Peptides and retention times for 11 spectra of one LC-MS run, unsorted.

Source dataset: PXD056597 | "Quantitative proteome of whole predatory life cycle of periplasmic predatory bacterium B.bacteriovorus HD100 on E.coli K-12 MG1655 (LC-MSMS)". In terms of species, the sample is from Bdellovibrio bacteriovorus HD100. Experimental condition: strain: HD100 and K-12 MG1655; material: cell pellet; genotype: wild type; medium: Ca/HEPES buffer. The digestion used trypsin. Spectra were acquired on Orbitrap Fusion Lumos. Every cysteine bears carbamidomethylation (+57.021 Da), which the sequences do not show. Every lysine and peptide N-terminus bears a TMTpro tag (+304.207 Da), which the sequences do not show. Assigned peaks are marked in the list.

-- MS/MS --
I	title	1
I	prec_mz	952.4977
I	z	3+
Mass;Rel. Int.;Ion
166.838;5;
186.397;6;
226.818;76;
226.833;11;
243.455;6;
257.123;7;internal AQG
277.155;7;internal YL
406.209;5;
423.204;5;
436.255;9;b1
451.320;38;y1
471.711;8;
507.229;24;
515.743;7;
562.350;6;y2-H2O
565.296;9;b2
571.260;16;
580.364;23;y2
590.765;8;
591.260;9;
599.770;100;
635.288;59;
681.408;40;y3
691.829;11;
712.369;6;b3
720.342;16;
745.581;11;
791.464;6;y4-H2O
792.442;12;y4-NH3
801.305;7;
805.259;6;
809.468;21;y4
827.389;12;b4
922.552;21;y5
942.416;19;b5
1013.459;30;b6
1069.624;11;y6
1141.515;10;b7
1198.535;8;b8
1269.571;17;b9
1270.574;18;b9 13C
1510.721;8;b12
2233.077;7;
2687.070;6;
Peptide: MEFDDAQGALGAYLFLQTEK
Match probability: 99%
Recorded at 90.5 min

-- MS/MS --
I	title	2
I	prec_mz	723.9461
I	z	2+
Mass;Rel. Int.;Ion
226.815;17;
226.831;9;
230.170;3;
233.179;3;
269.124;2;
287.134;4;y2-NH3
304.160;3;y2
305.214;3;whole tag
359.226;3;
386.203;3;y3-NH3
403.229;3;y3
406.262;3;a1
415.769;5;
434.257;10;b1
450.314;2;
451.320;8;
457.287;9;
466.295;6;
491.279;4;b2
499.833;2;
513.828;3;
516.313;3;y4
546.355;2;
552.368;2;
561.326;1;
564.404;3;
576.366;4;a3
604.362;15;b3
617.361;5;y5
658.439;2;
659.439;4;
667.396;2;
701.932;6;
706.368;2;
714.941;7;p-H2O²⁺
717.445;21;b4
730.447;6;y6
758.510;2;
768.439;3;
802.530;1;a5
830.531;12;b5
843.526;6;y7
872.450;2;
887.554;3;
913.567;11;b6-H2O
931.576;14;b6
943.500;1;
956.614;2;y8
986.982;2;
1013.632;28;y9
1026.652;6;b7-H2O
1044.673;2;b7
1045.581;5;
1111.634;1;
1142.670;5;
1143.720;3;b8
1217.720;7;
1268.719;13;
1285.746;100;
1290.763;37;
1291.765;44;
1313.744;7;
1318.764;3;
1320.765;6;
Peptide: EGLLLTIVER
Match probability: 99%
Recorded at 85.8 min

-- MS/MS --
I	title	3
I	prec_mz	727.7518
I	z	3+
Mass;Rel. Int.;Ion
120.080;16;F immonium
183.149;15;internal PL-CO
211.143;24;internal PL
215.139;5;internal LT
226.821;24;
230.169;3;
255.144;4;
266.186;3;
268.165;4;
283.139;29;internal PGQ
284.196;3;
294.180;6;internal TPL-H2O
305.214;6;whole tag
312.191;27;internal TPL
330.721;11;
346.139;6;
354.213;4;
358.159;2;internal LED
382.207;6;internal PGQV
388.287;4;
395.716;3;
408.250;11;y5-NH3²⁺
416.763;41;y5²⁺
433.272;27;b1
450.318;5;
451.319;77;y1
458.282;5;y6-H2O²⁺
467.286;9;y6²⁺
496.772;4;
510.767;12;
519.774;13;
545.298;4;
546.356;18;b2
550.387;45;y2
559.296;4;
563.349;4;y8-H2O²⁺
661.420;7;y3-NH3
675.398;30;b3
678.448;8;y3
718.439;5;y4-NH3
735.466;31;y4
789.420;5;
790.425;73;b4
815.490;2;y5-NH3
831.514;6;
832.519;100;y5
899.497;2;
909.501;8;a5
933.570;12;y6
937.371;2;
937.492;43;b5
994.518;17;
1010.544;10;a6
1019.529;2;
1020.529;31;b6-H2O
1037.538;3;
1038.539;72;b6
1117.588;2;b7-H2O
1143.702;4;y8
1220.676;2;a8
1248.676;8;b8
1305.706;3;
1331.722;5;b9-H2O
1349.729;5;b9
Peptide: QLEDFTPLTPGQVK
Match probability: 99%
Recorded at 76.8 min

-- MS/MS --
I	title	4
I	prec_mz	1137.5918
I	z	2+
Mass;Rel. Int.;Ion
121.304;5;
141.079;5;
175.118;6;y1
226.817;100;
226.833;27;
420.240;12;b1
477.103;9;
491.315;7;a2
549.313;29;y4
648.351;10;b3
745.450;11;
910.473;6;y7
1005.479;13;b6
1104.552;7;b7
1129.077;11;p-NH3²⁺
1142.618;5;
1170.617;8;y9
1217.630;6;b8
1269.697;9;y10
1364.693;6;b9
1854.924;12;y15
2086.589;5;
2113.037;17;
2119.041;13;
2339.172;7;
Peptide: DVENQDVLFFVDNIFR
Match probability: 99%
Recorded at 95.7 min

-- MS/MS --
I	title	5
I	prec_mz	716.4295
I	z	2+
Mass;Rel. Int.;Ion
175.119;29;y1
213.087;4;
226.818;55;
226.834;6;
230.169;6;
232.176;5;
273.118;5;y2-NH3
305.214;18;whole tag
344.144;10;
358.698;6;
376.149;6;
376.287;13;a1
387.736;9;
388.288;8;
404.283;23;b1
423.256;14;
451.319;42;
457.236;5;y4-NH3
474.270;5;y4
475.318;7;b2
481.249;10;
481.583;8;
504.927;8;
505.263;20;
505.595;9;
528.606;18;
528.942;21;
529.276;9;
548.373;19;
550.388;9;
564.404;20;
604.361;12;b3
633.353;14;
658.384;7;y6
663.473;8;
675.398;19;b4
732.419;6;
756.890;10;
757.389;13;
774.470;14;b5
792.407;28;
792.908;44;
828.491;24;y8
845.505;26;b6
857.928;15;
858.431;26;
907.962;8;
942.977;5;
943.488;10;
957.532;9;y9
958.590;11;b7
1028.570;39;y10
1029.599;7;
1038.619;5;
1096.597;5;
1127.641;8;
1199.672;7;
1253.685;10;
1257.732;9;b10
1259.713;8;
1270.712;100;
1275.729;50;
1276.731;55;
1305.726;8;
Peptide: VAEAVALALDR
Match probability: 99%
Recorded at 85.2 min

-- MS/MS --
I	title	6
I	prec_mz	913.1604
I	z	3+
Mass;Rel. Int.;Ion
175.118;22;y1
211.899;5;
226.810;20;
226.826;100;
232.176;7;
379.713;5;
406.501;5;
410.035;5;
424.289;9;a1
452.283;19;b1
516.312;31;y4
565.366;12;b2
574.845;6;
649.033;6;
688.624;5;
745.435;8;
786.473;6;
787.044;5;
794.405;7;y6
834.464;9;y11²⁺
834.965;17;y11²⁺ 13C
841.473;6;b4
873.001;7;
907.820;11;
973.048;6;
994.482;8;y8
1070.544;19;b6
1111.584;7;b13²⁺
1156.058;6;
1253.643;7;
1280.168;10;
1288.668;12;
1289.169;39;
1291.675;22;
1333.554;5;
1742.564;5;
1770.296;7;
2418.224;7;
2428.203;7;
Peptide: FIFENDLQKEAYDILDR
Match probability: 99%
Recorded at 90.0 min

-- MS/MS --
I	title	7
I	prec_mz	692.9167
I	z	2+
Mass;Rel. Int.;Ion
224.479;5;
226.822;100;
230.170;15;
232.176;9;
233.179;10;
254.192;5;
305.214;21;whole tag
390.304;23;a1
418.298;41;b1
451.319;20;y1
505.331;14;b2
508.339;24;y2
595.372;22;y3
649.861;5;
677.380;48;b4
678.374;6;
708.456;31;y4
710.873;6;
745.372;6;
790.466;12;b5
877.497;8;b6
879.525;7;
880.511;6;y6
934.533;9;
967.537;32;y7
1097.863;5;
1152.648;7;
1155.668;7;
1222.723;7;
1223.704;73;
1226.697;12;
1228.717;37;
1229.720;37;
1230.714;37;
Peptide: ISGDISGK
Match probability: 99%
Recorded at 52.9 min

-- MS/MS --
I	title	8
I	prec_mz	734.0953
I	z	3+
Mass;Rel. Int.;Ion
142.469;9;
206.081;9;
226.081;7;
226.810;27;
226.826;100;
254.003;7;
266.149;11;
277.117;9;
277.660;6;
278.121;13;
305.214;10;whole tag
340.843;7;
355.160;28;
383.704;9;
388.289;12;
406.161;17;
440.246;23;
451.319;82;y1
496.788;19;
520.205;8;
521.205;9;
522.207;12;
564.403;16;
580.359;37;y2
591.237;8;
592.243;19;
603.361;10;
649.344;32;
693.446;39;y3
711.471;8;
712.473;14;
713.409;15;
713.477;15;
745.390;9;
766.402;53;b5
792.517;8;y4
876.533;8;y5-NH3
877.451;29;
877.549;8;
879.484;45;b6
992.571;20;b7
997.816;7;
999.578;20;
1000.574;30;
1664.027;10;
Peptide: AFGADLLISDTVIEK
Match probability: 99%
Recorded at 87.9 min

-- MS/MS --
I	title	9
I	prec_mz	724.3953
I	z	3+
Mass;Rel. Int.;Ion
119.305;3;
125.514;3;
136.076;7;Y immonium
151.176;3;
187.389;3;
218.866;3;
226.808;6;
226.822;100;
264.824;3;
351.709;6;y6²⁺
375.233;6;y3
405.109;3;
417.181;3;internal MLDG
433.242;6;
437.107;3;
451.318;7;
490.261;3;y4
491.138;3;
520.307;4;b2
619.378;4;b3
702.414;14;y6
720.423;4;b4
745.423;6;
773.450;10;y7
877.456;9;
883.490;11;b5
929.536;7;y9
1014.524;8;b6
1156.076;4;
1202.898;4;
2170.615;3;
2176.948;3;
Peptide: NTVTYMLDGVAIVDSIR
Match probability: 99%
Recorded at 91.2 min

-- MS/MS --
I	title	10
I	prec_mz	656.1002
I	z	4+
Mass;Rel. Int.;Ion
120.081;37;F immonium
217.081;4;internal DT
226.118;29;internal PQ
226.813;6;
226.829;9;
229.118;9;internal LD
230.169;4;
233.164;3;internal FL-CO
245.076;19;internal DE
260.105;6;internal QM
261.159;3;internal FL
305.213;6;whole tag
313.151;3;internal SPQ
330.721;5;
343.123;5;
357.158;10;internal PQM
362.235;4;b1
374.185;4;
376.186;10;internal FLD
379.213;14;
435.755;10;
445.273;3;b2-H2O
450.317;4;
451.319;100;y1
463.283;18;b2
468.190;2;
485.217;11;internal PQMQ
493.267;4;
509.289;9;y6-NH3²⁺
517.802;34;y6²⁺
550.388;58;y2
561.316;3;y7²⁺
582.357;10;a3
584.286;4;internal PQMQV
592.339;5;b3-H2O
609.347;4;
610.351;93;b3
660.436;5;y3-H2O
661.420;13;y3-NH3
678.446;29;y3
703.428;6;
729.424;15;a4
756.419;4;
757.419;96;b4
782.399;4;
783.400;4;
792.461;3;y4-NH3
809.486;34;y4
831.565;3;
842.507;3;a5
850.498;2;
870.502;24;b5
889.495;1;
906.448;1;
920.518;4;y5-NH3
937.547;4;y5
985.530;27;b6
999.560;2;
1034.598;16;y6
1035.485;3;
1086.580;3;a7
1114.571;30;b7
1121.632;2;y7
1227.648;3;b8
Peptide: GTFFLDEIGDTSPQMQVK
Match probability: 99%
Recorded at 85.8 min

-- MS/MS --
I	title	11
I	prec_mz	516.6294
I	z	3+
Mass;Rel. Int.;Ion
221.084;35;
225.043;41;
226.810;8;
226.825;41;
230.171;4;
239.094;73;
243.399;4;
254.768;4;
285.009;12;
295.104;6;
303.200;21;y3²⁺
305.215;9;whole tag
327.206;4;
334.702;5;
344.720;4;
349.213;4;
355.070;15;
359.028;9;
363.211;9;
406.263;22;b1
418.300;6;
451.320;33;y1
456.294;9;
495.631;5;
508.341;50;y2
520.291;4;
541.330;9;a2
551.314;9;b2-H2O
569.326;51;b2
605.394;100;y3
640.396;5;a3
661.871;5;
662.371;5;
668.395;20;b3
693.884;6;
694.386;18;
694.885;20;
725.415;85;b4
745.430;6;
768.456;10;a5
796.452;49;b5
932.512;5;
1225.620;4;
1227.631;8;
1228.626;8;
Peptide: TYVGAM[Oxidation]PGK
Match probability: 99%
Recorded at 46.5 min